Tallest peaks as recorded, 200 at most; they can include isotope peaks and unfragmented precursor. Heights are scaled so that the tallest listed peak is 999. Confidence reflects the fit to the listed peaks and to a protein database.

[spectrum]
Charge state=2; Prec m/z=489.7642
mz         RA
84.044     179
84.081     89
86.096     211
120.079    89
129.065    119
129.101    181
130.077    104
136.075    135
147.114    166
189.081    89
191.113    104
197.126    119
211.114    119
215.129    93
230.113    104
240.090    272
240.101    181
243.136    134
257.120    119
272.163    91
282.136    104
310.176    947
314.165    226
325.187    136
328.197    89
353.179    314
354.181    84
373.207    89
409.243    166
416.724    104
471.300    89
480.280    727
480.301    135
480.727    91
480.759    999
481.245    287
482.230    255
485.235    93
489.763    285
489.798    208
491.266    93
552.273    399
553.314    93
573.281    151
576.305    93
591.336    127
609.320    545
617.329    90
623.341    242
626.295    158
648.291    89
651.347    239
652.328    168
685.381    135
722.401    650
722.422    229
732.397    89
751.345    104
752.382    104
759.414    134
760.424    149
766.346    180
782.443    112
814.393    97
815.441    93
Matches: {"QQLEAVYK": "99%"}
Mods: none; Formula: C44H71N11O14; Share of listed intensity explained: 59%; Cleavages seen: 6 of 7; Precursor neutral mass: 977.514 Da; Residues the ladder does not order: none
Fragment assignments: 84.04 -> Imm-E-H2O, 84.08 -> Imm-K-NH3, 86.10 -> Imm-L/I, 129.10 -> y1-H2O, 136.08 -> Imm-Y, 147.11 -> y1, 240.10 -> b2-NH3, 257.12 -> b2, 310.18 -> y2, 353.18 -> b3-NH3, 354.18 -> b3-NH3 13C, 409.24 -> y3, 416.72 -> y7-H2O++, 480.28 -> y4, 480.76 -> prec-H2O++, 481.25 -> prec-NH3++, 482.23 -> b4-NH3, 489.76 -> prec++, 552.27 -> b5-H2O, 609.32 -> y5, 651.35 -> b6-H2O, 652.33 -> b6-NH3, 722.40 -> y6, 814.39 -> b7-H2O

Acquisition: Organism: Homo sapiens. Experimental condition: strain: 201B7 (induced pluripotent stem cell line); material: cells. The proteins underwent trypsin digestion. Measured on TripleTOF 5600.